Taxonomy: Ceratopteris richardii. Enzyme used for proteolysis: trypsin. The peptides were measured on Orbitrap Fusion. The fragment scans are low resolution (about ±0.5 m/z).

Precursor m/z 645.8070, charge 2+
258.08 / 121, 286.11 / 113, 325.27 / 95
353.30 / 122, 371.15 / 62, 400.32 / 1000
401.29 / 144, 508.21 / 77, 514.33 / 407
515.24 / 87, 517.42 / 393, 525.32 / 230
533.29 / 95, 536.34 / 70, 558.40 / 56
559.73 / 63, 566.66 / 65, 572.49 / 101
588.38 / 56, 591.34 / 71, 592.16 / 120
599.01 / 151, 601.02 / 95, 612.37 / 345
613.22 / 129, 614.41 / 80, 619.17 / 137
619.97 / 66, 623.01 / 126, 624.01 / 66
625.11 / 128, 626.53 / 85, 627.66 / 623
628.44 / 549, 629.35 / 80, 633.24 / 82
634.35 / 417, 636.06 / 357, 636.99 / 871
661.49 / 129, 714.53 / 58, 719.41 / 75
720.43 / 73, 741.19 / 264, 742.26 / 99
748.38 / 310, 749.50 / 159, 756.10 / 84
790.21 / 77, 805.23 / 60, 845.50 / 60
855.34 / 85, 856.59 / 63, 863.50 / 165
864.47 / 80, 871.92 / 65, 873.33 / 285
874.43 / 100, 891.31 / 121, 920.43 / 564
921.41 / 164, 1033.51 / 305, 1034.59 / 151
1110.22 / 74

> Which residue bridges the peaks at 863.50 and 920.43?
The two peaks differ by 56.93; this matches glycine (G), residue mass 57.02.

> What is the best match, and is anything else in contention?
EQIGDSFNPQR 0.99

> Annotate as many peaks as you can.
y3 +PQR at 400.32, y4 +N at 514.33, y5 +F at 661.49, y6 +S at 748.38, y7 +D at 863.50, y8 +G at 920.43, y9 +I at 1033.51, y9(2+) at 517.42, b2 +EQ at 258.08, b3 +I at 371.15, b8 at 891.31, y2-NH3 at 286.11, y7-H2O at 845.50, y10-H2O(2+) at 572.49, b3-H2O at 353.30, b5-H2O at 525.32, b6-H2O at 612.37, b8-H2O at 873.33, precursor-H2O(2+) at 636.99, y3 iso1 at 401.29, y4 iso1 at 515.24, b6-H2O iso1 at 613.22, y6 iso1 at 749.50, y7 iso1 at 864.47, y8 iso1 at 921.41, y9 iso1 at 1034.59

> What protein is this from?
Peptidase C14 caspase domain-containing protein (KP509_03G018900, A0A8T2V567), residues 150 to 160.

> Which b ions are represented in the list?
b2, b3 and b8.

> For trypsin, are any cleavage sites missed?
No missed cleavages.

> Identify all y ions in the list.
y3, y4, y5, y6, y7, y8 and y9.